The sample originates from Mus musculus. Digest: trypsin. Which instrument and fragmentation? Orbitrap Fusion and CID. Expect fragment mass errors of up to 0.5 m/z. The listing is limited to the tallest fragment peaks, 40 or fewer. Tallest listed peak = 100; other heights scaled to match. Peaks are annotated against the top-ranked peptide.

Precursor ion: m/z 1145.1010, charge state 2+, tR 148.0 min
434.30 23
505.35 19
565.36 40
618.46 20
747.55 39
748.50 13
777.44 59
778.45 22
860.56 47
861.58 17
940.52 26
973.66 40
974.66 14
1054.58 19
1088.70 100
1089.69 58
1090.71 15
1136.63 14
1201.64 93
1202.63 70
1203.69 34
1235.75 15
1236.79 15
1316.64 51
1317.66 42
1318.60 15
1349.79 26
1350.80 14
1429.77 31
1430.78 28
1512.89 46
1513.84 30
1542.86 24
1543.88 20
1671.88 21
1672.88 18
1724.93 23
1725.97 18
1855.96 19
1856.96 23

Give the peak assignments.
565.36 = y4, 777.44 = y6, 940.52 = y7, 1054.58 = y8, 1201.64 = y9, 1316.64 = y10, 1429.77 = y11, 1542.86 = y12, 1671.88 = y13, 1855.96 = y15, 434.30 = b1, 505.35 = b2, 618.46 = b3, 747.55 = b4, 860.56 = b5, 973.66 = b6, 1088.70 = b7, 1235.75 = b8, 1349.79 = b9, 1512.89 = b10, 1724.93 = b12, 748.50 = b4 isotope, 778.45 = y6 isotope, 861.58 = b5 isotope, 974.66 = b6 isotope, 1089.69 = b7 isotope, 1202.63 = y9 isotope, 1236.79 = b8 isotope, 1317.66 = y10 isotope, 1350.80 = b9 isotope, 1430.78 = y11 isotope, 1513.84 = b10 isotope, 1543.88 = y12 isotope, 1672.88 = y13 isotope, 1725.97 = b12 isotope, 1856.96 = y15 isotope

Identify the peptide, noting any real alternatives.
(+304.21)-EALELLDFNYPDQYVR (0.90)

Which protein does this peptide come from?
Phosphatidylinositol 4,5-bisphosphate 3-kinase catalytic subunit beta isoform (Pik3cb, Q8BTI9), residues 599 to 614.

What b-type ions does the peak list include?
b1, b2, b3, b4, b5, b6, b7, b8, b9, b10 and b12.

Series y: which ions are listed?
y4, y6, y7, y8, y9, y10, y11, y12, y13 and y15.